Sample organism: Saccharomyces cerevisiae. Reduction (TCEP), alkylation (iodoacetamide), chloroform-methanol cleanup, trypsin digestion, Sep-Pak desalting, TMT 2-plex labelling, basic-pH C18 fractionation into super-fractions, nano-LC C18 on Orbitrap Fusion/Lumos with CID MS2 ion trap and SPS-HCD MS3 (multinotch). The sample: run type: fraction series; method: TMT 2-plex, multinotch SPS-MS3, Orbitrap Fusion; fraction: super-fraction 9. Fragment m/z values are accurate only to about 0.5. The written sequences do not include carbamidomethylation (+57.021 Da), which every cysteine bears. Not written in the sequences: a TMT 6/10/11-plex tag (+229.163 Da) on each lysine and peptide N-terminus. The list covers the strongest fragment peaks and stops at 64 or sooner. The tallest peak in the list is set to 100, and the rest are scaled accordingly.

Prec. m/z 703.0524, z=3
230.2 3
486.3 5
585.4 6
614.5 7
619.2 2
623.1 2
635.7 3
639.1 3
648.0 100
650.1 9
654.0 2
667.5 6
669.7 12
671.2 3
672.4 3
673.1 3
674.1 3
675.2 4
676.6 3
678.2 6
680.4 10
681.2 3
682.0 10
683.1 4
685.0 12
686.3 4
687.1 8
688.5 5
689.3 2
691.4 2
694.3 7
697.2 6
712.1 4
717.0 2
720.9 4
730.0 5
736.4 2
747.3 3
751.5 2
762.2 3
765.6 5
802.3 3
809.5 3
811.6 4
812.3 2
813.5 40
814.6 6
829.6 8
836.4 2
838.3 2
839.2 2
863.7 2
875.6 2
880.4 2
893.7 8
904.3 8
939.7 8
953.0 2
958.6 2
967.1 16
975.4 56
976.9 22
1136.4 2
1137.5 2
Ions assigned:
y6 809.5
y7 880.4
y8(2+) 619.2
y9(2+) 648.0
y11(2+) 762.2
y12(2+) 811.6
y14(2+) 904.3
b3 486.3
b4 585.4
b6 813.5
b8(2+) 614.5
b9(2+) 650.1
b10(2+) 730.0
b11(2+) 765.6
b12(2+) 829.6
b13(2+) 893.7
b14(2+) 967.1
b5-H2O 680.4
b5-H2O iso1 681.2
b6 iso1 814.6
Suggested sequence: AGQVLDGKACAQQFR (secure, 99%)
Modified residues: only the fixed ones; Molecular formula: C85[13C]8H153N25[15N]2O26S; Calculated monoisotopic mass: 2106.1410 Da; Precursor error: -2.7 ppm; Matched intensity: 51%